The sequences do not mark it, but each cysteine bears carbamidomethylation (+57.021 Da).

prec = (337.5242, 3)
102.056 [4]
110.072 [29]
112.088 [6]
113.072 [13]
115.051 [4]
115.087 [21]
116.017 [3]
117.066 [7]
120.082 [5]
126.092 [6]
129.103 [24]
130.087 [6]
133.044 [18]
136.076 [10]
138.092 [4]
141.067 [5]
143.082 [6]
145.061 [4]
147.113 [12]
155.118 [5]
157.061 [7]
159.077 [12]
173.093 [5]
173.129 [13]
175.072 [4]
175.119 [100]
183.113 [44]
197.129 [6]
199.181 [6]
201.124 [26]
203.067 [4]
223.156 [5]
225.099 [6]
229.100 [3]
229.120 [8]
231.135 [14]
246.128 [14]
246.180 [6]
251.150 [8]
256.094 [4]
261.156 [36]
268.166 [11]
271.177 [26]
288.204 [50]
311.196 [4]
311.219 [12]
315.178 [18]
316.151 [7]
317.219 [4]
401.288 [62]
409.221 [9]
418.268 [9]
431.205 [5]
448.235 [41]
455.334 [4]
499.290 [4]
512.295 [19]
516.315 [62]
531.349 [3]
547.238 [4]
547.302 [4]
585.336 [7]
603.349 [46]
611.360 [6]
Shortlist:
* HLTHIYAR (65%)
Precursor neutral mass: 1009.551 Da
Ions assigned:
ion	m/z
imm H	110.072
imm R-NH3	112.088
imm Y	136.076
y1	175.119
a2	223.156
b2	251.150
y3	409.221

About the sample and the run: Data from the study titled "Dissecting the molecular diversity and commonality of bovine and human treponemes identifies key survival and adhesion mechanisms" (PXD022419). Sample details: material: cell pellet. Enzyme used for proteolysis: trypsin. These spectra were measured on Q Exactive.